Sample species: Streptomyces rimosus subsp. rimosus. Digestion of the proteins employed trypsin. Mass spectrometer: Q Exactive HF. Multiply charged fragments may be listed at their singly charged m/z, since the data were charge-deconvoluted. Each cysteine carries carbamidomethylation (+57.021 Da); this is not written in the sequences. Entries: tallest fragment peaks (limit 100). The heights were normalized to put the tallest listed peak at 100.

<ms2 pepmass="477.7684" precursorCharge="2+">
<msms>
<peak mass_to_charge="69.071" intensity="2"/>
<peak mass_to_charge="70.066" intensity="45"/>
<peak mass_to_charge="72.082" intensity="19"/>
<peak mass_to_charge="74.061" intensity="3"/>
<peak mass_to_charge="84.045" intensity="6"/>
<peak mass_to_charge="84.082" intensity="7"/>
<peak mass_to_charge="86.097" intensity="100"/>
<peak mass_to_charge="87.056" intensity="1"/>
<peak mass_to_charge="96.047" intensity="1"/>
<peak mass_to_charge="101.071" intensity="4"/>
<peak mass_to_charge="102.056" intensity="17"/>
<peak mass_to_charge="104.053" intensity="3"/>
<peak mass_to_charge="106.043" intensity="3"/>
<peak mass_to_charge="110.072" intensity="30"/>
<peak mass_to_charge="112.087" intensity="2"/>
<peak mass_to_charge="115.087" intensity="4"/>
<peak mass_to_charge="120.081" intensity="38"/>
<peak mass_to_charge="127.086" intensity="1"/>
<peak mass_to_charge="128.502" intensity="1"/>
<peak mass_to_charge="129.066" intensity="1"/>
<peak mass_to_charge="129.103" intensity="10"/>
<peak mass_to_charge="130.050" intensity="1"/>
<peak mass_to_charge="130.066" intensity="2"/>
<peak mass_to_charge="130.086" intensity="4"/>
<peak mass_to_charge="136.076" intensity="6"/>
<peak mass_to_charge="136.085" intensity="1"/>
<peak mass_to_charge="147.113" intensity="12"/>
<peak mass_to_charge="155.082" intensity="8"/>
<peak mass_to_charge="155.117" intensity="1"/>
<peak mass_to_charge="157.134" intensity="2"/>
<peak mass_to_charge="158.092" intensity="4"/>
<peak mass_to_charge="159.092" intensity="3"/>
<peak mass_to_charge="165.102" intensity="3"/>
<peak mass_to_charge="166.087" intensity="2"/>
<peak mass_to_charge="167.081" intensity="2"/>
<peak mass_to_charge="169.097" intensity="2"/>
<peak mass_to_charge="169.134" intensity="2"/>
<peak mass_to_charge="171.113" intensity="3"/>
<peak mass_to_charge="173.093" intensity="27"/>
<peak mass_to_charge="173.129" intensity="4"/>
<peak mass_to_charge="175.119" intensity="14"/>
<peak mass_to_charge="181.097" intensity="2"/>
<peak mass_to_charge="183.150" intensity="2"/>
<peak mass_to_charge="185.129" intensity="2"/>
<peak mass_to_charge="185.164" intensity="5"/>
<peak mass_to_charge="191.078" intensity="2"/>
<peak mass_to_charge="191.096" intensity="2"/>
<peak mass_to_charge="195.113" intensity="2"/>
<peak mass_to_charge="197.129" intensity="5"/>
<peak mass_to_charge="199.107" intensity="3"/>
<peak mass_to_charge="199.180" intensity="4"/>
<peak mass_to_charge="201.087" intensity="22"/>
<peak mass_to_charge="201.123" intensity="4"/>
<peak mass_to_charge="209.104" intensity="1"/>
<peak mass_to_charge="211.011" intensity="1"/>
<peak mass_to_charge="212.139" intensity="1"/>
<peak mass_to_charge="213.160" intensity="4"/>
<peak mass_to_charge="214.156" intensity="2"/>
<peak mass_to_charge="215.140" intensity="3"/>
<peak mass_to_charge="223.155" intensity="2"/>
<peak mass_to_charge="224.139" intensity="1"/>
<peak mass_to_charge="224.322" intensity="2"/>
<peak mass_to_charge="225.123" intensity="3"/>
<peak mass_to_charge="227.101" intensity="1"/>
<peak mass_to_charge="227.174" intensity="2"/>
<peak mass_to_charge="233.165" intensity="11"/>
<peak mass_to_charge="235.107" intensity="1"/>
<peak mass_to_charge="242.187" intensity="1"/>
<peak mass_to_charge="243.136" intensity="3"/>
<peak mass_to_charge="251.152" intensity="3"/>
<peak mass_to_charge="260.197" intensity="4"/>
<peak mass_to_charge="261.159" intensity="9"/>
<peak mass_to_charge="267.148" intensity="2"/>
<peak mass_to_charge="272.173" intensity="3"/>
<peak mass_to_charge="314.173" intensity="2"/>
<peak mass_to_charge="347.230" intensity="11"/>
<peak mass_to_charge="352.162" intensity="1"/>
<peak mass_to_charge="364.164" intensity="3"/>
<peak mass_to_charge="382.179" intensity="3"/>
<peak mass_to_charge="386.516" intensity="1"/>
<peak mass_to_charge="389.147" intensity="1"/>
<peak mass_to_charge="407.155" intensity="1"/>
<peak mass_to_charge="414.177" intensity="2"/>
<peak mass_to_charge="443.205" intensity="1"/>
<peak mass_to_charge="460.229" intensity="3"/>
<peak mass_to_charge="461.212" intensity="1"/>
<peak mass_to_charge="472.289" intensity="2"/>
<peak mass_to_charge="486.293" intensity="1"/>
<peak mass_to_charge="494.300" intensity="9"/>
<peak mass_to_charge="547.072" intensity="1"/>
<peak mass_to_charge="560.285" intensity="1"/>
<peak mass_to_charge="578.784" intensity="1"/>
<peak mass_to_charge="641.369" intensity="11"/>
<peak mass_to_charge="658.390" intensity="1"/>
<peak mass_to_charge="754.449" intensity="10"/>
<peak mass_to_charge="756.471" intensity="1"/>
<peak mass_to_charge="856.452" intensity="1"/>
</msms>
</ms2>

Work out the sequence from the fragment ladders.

Precursor m/z = 477.7684, charge = 2+, neutral mass = 953.522 Da.

Series: y; read from: C-terminus; start: water plus a proton (19.018):
y1 147.113: +128.095 = K
y2 260.197: +113.084 = L/I
y3 347.230: +87.033 = S
y4 494.300: +147.070 = F
y5 641.369: +147.069 = F
y6 754.449: +113.080 = L/I
How far from the last y ion to MH+? 200.08 = a gap, perhaps A + E

The b series is read from the N-terminus and starts from a proton (1.007):
b2 201.087: +200.080 = a gap, perhaps A + E
b3 314.173: +113.086 = L/I

The steps fix (200.080 Da)LFFSLK, where a mass stands for residues that they leave open. Any L could be I.

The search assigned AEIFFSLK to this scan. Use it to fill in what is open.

AE weighs 200.080, for the gap of 200.080.
Peptide mass: 953.522 Da (calculated).

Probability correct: 0.99
Peak annotations:
imm E-H2O: 84.05
imm K-NH3: 84.08
imm L/I: 86.10
imm E: 102.06
imm F: 120.08
y1-H2O: 129.10
y1-NH3: 130.09
y1: 147.11
a2: 173.09
int(SL-CO): 173.13
b2: 201.09
int(SL): 201.12
int(EI-CO): 215.14
int(EI-H2O): 225.12
int(IF-CO): 233.17
int(FS): 235.11
y2-H2O: 242.19
int(EI): 243.14
y2: 260.20
int(IF): 261.16
b3: 314.17
y3: 347.23
int(FFS-H2O): 364.16
int(FFS): 382.18
y4: 494.30
y5: 641.37
y6: 754.45